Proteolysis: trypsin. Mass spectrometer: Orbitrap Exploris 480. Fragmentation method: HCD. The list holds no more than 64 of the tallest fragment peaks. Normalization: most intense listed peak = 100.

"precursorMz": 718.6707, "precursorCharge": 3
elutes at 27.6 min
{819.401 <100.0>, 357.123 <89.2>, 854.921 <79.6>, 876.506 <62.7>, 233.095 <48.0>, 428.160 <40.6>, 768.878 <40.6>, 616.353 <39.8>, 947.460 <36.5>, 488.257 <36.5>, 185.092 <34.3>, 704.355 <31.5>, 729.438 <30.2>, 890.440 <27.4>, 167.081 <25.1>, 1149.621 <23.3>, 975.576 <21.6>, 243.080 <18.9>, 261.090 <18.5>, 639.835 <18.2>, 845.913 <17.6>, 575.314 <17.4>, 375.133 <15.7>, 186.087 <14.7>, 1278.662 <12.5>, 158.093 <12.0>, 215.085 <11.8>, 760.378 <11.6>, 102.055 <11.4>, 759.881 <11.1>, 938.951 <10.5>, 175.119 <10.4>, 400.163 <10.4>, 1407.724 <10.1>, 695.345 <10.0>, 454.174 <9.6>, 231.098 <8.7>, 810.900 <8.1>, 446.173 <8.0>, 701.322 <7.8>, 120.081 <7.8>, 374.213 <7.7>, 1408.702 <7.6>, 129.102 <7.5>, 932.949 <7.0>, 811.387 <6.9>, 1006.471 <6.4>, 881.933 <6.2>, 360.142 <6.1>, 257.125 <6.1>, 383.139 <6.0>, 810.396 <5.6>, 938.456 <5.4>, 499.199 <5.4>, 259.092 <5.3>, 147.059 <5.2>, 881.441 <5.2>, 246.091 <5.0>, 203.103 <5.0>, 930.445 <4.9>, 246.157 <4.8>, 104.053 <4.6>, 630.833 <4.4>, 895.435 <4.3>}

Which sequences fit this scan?
EMNAATEEEC[+71.0371]VFLKNQAR [probable]

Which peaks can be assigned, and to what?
{"175.119": "y1+", "246.157": "y2+", "374.213": "y3+", "488.257": "y4+", "616.353": "y5+", "729.438": "y6+", "876.506": "y7+", "975.576": "y8+", "1149.621": "y9+", "575.314": "y9++", "1278.662": "y10+", "639.835": "y10++", "704.355": "y11++", "768.878": "y12++", "819.401": "y13++", "854.921": "y14++", "890.440": "y15++", "947.460": "y16++", "261.090": "b2+", "375.133": "b3+", "446.173": "b4+", "158.093": "y1-NH3+", "630.833": "y10-H2O++", "695.345": "y11-H2O++", "810.396": "y13-H2O++", "845.913": "y14-H2O++", "881.441": "y15-H2O++", "881.933": "y15-NH3++", "938.456": "y16-H2O++", "938.951": "y16-NH3++", "243.080": "b2-H2O+", "357.123": "b3-H2O+", "428.160": "b4-H2O+", "499.199": "b5-H2O+", "102.055": "a1+", "233.095": "a2+", "186.087": "internal NA", "203.103": "internal TE-CO", "231.098": "internal TE", "246.091": "internal MN", "257.125": "internal NAA", "259.092": "internal EE", "360.142": "internal TEE", "104.053": "Imm-M", "120.081": "Imm-F", "810.900": "y13-H2O++ iso1"}